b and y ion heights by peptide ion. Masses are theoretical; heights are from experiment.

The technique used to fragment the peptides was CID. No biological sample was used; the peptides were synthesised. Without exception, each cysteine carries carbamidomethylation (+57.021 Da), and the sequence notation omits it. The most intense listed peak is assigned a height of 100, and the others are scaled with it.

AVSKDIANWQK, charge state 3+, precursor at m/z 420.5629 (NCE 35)
147.1128,7 [y1]  171.1128,43 [b2]  288.1505,3 [y4(2+)]  323.6690,1 [y5(2+)]  343.1976,7 [b7(2+)]  400.2191,7 [b8(2+)]  461.2507,4 [y3]  501.2667,1 [b5]
545.2880,100 [y9(2+)]  557.2880,51 [b10(2+)]  575.2936,15 [y4]  594.8222,7 [y10(2+)]  614.3508,4 [b6]  685.3879,1 [b7]

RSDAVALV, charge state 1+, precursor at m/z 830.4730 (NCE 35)
244.1404,3 [b2]  302.2074,14 [y3]  430.2045,9 [b4]  472.3130,68 [y5]  529.2729,100 [b5]  587.3399,4 [y6]  600.3100,7 [b6]  713.3940,11 [b7]

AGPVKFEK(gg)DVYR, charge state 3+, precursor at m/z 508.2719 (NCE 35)
338.1823,18 [y2]  397.7114,18 [y5(2+)]  437.2507,18 [y3]  486.2691,18 [b8(2+)]  535.7669,9 [y7(2+)]  543.7825,9 [b9(2+)]  552.2776,36 [y4]  593.3168,9 [b10(2+)]
599.8144,45 [y8(2+)]  600.3504,36 [b6]  649.3486,55 [y9(2+)]  697.8750,100 [y10(2+)]  726.3857,18 [y11(2+)]  729.3930,9 [b7]

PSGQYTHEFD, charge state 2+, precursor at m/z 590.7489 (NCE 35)
185.0921,4 [b2]  242.1135,3 [b3]  281.1132,12 [y2]  324.6348,4 [y5(2+)]  370.1721,8 [b4]  386.1747,8 [b7(2+)]  410.1558,5 [y3]  450.6960,44 [b8(2+)]
470.1958,2 [y7(2+)]  498.7065,2 [y8(2+)]  524.2302,100 [b9(2+)]  533.2354,20 [b5]  542.2225,3 [y9(2+)]  547.2147,34 [y4]  634.2831,5 [b6]  648.2624,16 [y5]
771.3420,19 [b7]  811.3257,13 [y6]  900.3846,27 [b8]  939.3843,2 [y7]  996.4058,19 [y8]  1047.4530,3 [b9]  1083.4377,14 [y9]

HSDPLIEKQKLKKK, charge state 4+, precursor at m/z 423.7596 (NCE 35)
147.1128,2 [y1]  225.0982,2 [b2]  258.6970,2 [y4(2+)]  275.2078,3 [y2]  300.8833,2 [y7(3+)]  322.7445,1 [y5(2+)]  332.1767,3 [b6(2+)]  340.1252,43 [b3]
343.8975,1 [y8(3+)]  381.5922,7 [y9(3+)]  386.7738,1 [y6(2+)]  396.6980,7 [b7(2+)]  403.3027,4 [y3]  437.1779,19 [b4]  450.8213,4 [y7(2+)]  451.6378,100 [y11(3+)]
473.2769,2 [b12(3+)]  489.9801,2 [y12(3+)]  515.3426,35 [y8(2+)]  516.3868,24 [y4]  518.9908,6 [y13(3+)]  550.2620,20 [b5]  571.8846,30 [y9(2+)]  588.8222,2 [b10(2+)]
628.4266,4 [y10(2+)]  663.3461,2 [b6]  676.9530,2 [y11(2+)]  709.4117,2 [b12(2+)]  792.3887,1 [b7]

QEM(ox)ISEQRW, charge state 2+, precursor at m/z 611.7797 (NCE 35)
258.1085,12 [b2]  361.1983,24 [y2]  483.2291,18 [y7(2+)]  489.2568,41 [y3]  509.7347,29 [b8(2+)]  518.2279,12 [b4]  618.2994,18 [y4]  705.3315,100 [y5]
818.4155,24 [y6]  965.4509,24 [y7]

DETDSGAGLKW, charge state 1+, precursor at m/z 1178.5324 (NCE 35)
333.1921,5 [y2]  346.1245,2 [b3]  446.2762,5 [y3]  461.1514,4 [b4]  503.2976,24 [y4]  548.1835,4 [b5]  574.3348,15 [y5]  605.2050,3 [b6]
631.3562,24 [y6]  676.2421,16 [b7]  718.3882,100 [y7]  733.2635,37 [b8]  833.4152,15 [y8]  846.3476,74 [b9]  934.4629,48 [y9]  974.4425,16 [b10]
1063.5055,69 [y10]

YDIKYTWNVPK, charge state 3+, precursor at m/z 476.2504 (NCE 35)
147.1128,3 [y1]  229.1421,1 [y4(2+)]  244.1656,14 [y2]  279.0975,29 [b2]  322.1818,4 [y5(2+)]  343.2340,8 [y3]  372.7056,3 [y6(2+)]  392.1816,7 [b3]
454.2372,6 [y7(2+)]  457.2769,36 [y4]  485.7371,3 [b7(2+)]  518.2847,15 [y8(2+)]  520.2766,2 [b4]  542.7585,3 [b8(2+)]  574.8268,100 [y9(2+)]  592.2928,2 [b9(2+)]
632.3402,76 [y10(2+)]  640.8192,1 [b10(2+)]  643.3562,14 [y5]  683.3399,1 [b5]  744.4039,3 [y6]  784.3876,6 [b6]  907.4672,7 [y7]  1084.5098,1 [b8]

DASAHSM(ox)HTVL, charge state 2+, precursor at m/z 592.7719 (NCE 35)
231.1703,3 [y2]  274.1034,2 [b3]  332.2180,2 [y3]  420.7053,5 [y7(2+)]  427.1665,6 [b8(2+)]  456.2238,7 [y8(2+)]  469.2769,75 [y4]  477.6903,69 [b9(2+)]
482.1994,11 [b5]  499.7398,14 [y9(2+)]  527.2245,100 [b10(2+)]  535.2584,18 [y10(2+)]  569.2314,5 [b6]  616.3123,1 [y5]  703.3444,7 [y6]  716.2668,5 [b7]
840.4033,8 [y7]  853.3257,10 [b8]  911.4404,3 [y8]  954.3734,7 [b9]  998.4724,2 [y9]